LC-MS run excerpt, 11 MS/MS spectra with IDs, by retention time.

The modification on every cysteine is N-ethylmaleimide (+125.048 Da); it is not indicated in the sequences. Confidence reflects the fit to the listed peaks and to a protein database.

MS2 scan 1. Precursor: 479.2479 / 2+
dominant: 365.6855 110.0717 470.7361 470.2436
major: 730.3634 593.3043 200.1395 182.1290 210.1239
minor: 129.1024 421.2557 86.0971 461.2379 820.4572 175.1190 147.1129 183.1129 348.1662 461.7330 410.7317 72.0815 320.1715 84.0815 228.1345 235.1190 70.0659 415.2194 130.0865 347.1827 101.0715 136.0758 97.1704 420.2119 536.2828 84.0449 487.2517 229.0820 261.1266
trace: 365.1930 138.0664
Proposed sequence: QVHGDVFR
Confidence: 0.99
Chemical formula: C42H64N14O12
Organism: Drosophila melanogaster
Measured neutral mass: 956.481 Da
Ions assigned: 175.1190 = y1; 421.2557 = y3; 536.2828 = y4; 593.3043 = y5; 730.3634 = y6; 365.6855 = y6^2; 415.2194 = y7^2; 228.1345 = b2; 365.1930 = b3; 210.1239 = b2-18; 347.1827 = b3-18; 348.1662 = b3-17; 101.0715 = a1; 200.1395 = a2; 470.2436 = parent-18^2; 470.7361 = parent-17^2; 72.0815 = imm(V); 84.0449 = imm(Q-17); 110.0717 = imm(H)

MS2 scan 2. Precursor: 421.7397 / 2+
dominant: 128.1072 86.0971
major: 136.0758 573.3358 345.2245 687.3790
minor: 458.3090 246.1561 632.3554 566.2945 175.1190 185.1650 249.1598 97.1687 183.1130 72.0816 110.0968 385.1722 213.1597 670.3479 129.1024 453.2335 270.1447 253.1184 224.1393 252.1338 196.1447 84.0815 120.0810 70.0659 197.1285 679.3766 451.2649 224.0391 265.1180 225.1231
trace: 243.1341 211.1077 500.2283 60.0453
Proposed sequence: TPADGLLR
Confidence: 0.85
Chemical formula: C36H63N11O12
Organism: Drosophila melanogaster
Measured neutral mass: 841.465 Da
Ions assigned: 175.1190 = y1; 458.3090 = y4; 573.3358 = y5; 270.1447 = b3; 385.1722 = b4; 252.1338 = b3-18; 70.0659 = imm(P); 86.0971 = imm(L/I)

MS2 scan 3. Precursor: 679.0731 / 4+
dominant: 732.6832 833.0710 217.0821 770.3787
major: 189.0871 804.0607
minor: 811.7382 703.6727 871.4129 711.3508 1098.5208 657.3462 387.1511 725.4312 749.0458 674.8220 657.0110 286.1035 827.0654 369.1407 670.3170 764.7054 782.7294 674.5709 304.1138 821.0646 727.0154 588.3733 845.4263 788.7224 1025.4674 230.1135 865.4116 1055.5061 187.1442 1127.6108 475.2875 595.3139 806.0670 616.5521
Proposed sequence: TDSTLSNEEEREELM(ox)AHHISQIK
Confidence: 0.90
Chemical formula: C111H181N33O44S
Organism: Drosophila melanogaster
Measured neutral mass: 2712.263 Da
Ions assigned: 475.2875 = y4; 588.3733 = y5; 725.4312 = y6; 703.6727 = y17^3; 1098.5208 = y18^2; 732.6832 = y18^3; 770.3787 = y19^3; 804.0607 = y20^3; 833.0710 = y21^3; 871.4129 = y22^3; 217.0821 = b2; 304.1138 = b3; 286.1035 = b3-18; 387.1511 = b4-18; 189.0871 = a2; 674.5709 = parent-18^4; 674.8220 = parent-17^4

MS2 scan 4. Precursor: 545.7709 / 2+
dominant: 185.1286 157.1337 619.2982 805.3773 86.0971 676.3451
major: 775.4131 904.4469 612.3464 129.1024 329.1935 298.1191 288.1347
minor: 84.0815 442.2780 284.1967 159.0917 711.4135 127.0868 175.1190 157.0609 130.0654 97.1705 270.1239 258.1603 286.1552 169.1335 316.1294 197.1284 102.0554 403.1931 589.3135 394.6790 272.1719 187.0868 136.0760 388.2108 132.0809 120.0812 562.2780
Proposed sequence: EWVSM(ox)LGPR
Confidence: 0.99
Chemical formula: C48H75N13O14S
Organism: Drosophila melanogaster
Measured neutral mass: 1089.527 Da
Ions assigned: 175.1190 = y1; 272.1719 = y2; 329.1935 = y3; 442.2780 = y4; 589.3135 = y5; 676.3451 = y6; 775.4131 = y7; 388.2108 = y7^2; 316.1294 = b2; 612.3464 = y6-64; 711.4135 = y7-64; 298.1191 = b2-18; 102.0554 = a1; 288.1347 = a2; 86.0971 = imm(L/I); 159.0917 = imm(W)
Probably co-isolated: AIVWGMQQR, charge 2, m/z 544.79; its peaks: 185.1286 = b2; 284.1967 = b3; 562.2780 = y4; 619.2982 = y5; 805.3773 = y6; 904.4469 = y7

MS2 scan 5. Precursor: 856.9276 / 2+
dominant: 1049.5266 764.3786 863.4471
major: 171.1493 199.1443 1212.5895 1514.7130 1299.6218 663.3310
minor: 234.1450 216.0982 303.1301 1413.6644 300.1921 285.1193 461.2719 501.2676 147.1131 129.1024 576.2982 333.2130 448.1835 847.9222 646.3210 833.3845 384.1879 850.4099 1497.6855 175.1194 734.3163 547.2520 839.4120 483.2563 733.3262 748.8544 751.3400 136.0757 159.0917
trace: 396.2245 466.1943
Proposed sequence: VVTNSYWVTSDQVSK
Confidence: 0.99
Chemical formula: C76H117N19O26
Measured neutral mass: 1711.841 Da
Ions assigned: 147.1131 = y1; 234.1450 = y2; 333.2130 = y3; 461.2719 = y4; 576.2982 = y5; 663.3310 = y6; 764.3786 = y7; 863.4471 = y8; 1049.5266 = y9; 1212.5895 = y10; 1299.6218 = y11; 1413.6644 = y12; 1514.7130 = y13; 199.1443 = b2; 300.1921 = b3; 501.2676 = b5; 850.4099 = b7; 129.1024 = y1-18; 1497.6855 = y13-17; 748.8544 = y13-18^2; 396.2245 = b4-18; 483.2563 = b5-18; 646.3210 = b6-18; 833.3845 = b7-17; 171.1493 = a2; 847.9222 = parent-18^2; 216.0982 = int TN; 285.1193 = int TNS-18; 303.1301 = int TNS; 466.1943 = int TNSY; 136.0757 = imm(Y); 159.0917 = imm(W)

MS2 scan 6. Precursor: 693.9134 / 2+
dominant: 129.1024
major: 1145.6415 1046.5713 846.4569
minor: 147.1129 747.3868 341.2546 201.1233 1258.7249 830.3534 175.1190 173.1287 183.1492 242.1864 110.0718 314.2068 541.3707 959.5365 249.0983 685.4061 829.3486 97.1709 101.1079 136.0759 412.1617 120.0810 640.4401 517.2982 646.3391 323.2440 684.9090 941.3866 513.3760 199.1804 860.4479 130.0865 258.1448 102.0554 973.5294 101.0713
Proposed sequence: KLVSIVTEQLEK
Confidence: 0.99
Chemical formula: C62H111N15O20
Organism: Drosophila melanogaster
Measured neutral mass: 1385.812 Da
Ions assigned: 147.1129 = y1; 517.2982 = y4; 646.3391 = y5; 747.3868 = y6; 846.4569 = y7; 959.5365 = y8; 1046.5713 = y9; 1145.6415 = y10; 1258.7249 = y11; 242.1864 = b2; 341.2546 = b3; 541.3707 = b5; 640.4401 = b6; 129.1024 = y1-18; 130.0865 = y1-17; 258.1448 = y2-18; 323.2440 = b3-18; 101.1079 = a1; 513.3760 = a5; 684.9090 = parent-18^2; 685.4061 = parent-17^2; 173.1287 = int SI-28; 201.1233 = int SI; 314.2068 = int IVT; 101.0713 = imm(Q); 102.0554 = imm(E)

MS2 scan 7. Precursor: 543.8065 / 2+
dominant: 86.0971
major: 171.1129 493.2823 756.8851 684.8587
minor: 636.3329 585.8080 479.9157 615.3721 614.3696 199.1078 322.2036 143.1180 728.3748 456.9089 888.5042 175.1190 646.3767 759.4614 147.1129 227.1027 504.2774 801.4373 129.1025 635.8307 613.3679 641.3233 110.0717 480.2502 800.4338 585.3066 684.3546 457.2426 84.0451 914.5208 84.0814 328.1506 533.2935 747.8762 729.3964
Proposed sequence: TPEILDSALK
Confidence: 0.99
Chemical formula: C48H83N11O17
Measured neutral mass: 1085.598 Da
Ions assigned: 147.1129 = y1; 533.2935 = y5; 646.3767 = y6; 759.4614 = y7; 888.5042 = y8; 493.2823 = y9^2; 199.1078 = b2; 328.1506 = b3; 129.1025 = y1-18; 171.1129 = a2; 227.1027 = int PE; 84.0451 = imm(E-18); 84.0814 = imm(K-17); 86.0971 = imm(L/I)

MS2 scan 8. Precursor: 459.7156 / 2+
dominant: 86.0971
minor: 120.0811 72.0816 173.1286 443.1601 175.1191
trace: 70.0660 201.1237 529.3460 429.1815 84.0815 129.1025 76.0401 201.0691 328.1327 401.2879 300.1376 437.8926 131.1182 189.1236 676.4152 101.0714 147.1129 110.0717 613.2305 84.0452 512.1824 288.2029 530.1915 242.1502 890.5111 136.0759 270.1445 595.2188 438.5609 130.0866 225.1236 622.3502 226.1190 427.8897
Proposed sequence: TVCVDSLG
Confidence: 0.95
Chemical formula: C38H63N9O15S
Organism: Drosophila melanogaster
Measured neutral mass: 917.417 Da
Ions assigned: 76.0401 = y1; 189.1236 = y2; 201.1237 = b2; 429.1815 = b3; 173.1286 = a2; 300.1376 = int VC-28; 328.1327 = int VC; 443.1601 = int CVD; 530.1915 = int CVDS; 72.0816 = imm(V); 86.0971 = imm(L/I)

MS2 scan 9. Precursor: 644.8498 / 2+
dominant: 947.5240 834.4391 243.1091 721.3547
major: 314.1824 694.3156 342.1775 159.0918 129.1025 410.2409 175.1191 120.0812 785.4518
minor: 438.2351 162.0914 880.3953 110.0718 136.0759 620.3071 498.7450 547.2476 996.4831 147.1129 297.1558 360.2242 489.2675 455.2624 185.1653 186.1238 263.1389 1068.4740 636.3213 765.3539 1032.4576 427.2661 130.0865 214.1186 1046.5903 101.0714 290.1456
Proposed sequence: AGNVLLTMEGGVK
Confidence: 0.99
Chemical formula: C55H97N15O18S
Organism: Drosophila melanogaster
Measured neutral mass: 1287.685 Da
Ions assigned: 147.1129 = y1; 360.2242 = y4; 489.2675 = y5; 620.3071 = y6; 721.3547 = y7; 834.4391 = y8; 947.5240 = y9; 1046.5903 = y10; 243.1091 = b3; 342.1775 = b4; 455.2624 = b5; 129.1025 = y1-18; 130.0865 = y1-17; 438.2351 = b5-17; 101.0714 = a2; 314.1824 = a4; 427.2661 = a5; 186.1238 = int NV-28; 214.1186 = int NV

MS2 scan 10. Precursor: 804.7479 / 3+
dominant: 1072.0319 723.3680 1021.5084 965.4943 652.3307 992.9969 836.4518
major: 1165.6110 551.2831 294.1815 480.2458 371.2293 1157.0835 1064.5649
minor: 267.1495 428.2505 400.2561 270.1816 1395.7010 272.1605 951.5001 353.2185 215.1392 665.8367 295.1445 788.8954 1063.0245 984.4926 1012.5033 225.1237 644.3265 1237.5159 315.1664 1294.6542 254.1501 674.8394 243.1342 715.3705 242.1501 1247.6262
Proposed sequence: VGITGPSYNKTETVELATAGEFK
Confidence: 0.99
Chemical formula: C107H170N26O37
Measured neutral mass: 2411.222 Da
Ions assigned: 294.1815 = y2; 480.2458 = y4; 551.2831 = y5; 652.3307 = y6; 723.3680 = y7; 836.4518 = y8; 965.4943 = y9; 1064.5649 = y10; 1165.6110 = y11; 1294.6542 = y12; 1395.7010 = y13; 992.9969 = y18^2; 1021.5084 = y19^2; 1072.0319 = y20^2; 1157.0835 = y22^2; 270.1816 = b3; 371.2293 = b4; 428.2505 = b5; 1247.6262 = b12; 674.8394 = b13^2; 788.8954 = b15^2; 984.4926 = y18-17^2; 1012.5033 = y19-18^2; 1063.0245 = y20-18^2; 353.2185 = b4-18; 665.8367 = b13-18^2; 715.3705 = b14-18^2; 400.2561 = a5; 215.1392 = int IT; 225.1237 = int EL-18; 243.1342 = int EL; 254.1501 = int GIT-18; 272.1605 = int GIT

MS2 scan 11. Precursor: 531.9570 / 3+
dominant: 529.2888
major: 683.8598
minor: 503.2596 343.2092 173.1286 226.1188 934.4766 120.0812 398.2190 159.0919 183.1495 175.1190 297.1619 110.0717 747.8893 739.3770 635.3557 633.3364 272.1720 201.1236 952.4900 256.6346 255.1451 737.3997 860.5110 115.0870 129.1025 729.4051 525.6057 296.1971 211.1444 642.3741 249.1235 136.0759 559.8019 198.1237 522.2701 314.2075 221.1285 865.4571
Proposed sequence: LFHPLEQSIWAPR
Confidence: 0.99
Chemical formula: C76H112N20O18
Measured neutral mass: 1592.849 Da
Ions assigned: 175.1190 = y1; 272.1720 = y2; 343.2092 = y3; 529.2888 = y4; 642.3741 = y5; 729.4051 = y6; 398.2190 = b3; 737.3997 = b6; 865.4571 = b7; 952.4900 = b8; 255.1451 = y2-17; 256.6346 = y4-17^2; 934.4766 = b8-18; 173.1286 = int SI-28; 183.1495 = int PL-28; 201.1236 = int SI; 211.1444 = int PL; 110.0717 = imm(H); 120.0812 = imm(F); 159.0919 = imm(W)

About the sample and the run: The sample was sourced from Drosophila melanogaster. The sample: strain: S2R+; material: cells; genotype: control knockdown (lacZ dsRNA). The proteins had been digested by trypsin. Note that the data were acquired on Q Exactive Plus with HCD fragmentation.